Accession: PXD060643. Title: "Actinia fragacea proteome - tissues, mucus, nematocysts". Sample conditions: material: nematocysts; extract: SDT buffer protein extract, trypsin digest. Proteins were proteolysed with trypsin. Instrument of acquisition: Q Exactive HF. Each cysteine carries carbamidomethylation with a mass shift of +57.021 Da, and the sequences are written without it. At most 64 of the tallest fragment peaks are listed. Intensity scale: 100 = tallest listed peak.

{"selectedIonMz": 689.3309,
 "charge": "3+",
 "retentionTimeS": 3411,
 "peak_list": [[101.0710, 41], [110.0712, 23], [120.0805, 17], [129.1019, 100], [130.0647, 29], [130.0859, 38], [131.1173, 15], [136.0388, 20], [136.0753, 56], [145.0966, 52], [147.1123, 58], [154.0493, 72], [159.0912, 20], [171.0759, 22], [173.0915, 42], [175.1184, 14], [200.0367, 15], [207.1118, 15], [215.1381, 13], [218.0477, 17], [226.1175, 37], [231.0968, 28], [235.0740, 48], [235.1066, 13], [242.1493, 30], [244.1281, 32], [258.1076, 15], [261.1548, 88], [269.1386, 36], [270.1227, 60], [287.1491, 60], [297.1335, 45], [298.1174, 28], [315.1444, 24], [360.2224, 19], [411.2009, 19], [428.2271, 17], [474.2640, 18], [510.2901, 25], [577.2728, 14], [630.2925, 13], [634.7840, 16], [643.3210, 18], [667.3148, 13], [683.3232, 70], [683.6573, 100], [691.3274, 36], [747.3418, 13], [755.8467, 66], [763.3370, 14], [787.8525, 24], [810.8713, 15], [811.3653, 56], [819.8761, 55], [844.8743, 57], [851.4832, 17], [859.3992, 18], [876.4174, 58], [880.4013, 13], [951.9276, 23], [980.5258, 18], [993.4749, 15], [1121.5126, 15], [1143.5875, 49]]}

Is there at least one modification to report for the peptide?
No, none to report.

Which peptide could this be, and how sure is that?
QWLQEIDRYACENVNK
Est. probability: 99%
Also possible: -

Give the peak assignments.
  101.0710 a1
  129.1019 y1-H2O
  130.0859 y1-NH3
  136.0753 immonium Y
  147.1123 y1
  159.0912 immonium W
  207.1118 internal-YA-CO
  235.1066 internal-YA
  242.1493 internal-LQ
  244.1281 y2-NH3
  258.1076 internal-QE
  261.1548 y2
  287.1491 a2
  297.1335 b2-H2O
  298.1174 b2-NH3
  315.1444 b2
  360.2224 y3
  411.2009 b3-NH3
  428.2271 b3
  474.2640 y4
  577.2728 y9²⁺
  634.7840 y10²⁺
  643.3210 b10-H2O²⁺
  667.3148 b5-H2O
  683.3232 precursor-H2O³⁺
  683.6573 precursor-NH3³⁺
  691.3274 y11²⁺
  747.3418 y12-NH3²⁺
  755.8467 y12²⁺
  763.3370 y6
  787.8525 b12-H2O²⁺
  810.8713 y13-H2O²⁺
  811.3653 y13-NH3²⁺
  819.8761 y13²⁺
  844.8743 b13-H2O²⁺
  876.4174 y14²⁺
  951.9276 b15-NH3²⁺

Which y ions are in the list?
y1, y2, y3, y4, y6, y9, y10, y11, y12, y13 and y14.

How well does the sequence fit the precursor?
Error +1.0 ppm vs. calculated m/z 689.3302.

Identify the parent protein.
Ras-related protein Rab-1A (LOC116302738, A0A6P8ILU8, Actinia tenebrosa), residues 104 to 119.